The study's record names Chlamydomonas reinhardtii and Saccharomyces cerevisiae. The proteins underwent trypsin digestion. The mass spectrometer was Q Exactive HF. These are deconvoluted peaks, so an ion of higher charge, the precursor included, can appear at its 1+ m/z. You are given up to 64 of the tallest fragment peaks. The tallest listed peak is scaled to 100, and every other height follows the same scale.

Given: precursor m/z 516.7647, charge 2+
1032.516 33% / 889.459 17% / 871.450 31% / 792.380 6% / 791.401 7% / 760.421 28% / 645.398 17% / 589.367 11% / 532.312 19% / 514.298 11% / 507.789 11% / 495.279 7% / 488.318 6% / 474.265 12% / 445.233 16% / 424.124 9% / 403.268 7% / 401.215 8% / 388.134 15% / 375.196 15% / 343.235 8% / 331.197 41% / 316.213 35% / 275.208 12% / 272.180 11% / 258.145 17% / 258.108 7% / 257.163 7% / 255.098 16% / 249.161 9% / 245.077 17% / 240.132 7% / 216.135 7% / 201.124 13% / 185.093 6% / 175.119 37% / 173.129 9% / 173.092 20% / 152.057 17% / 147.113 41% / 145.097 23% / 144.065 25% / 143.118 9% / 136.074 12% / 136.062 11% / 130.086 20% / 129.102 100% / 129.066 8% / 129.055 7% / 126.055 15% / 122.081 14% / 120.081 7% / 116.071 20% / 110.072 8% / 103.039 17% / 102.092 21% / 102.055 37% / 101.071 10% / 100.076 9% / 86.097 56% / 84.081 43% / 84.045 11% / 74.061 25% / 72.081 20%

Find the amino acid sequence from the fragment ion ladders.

A neutral mass of 1031.515 Da follows from the precursor at m/z 516.7647 with charge 2+.

From a start of water plus a proton (19.018), the y ions read from the C-terminal end:
y1 147.113: +128.095 = K
y2 275.208: +128.095 = K
y3 403.268: +128.060 = Q
y4 532.312: +129.044 = E
y5 645.398: +113.086 = L/I
y6 760.421: +115.023 = D
y7 889.459: +129.038 = E
Difference between MH+ and the last y ion: 143.06 = T with the terminal +42.01

The b series is read from the N-terminus and starts from a proton (1.007):
b1 144.065: +143.058 = T with the terminal +42.01
b3 388.134: +244.069 = perhaps D + E, or M(+15.99) + P (order unknown)

So the match is (+42.01)-TEDIEQKK, and its mass works out to 1031.514 Da. The ladders do not distinguish L from I.

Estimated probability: 99%
Marked peaks:
74.061  imm. T
84.045  imm. E-H2O
84.081  imm. K-NH3
86.097  imm. L/I
101.071  imm. Q
102.055  imm. E
116.071  a1
129.102  y1-H2O
130.086  y1-NH3
144.065  b1
147.113  y1
255.098  b2-H2O
258.145  y4-NH3++
275.208  y2
388.134  b3
403.268  y3
445.233  y7++
514.298  y4-H2O
532.312  y4
645.398  y5
760.421  y6
871.450  y7-H2O
889.459  y7
1032.516  prec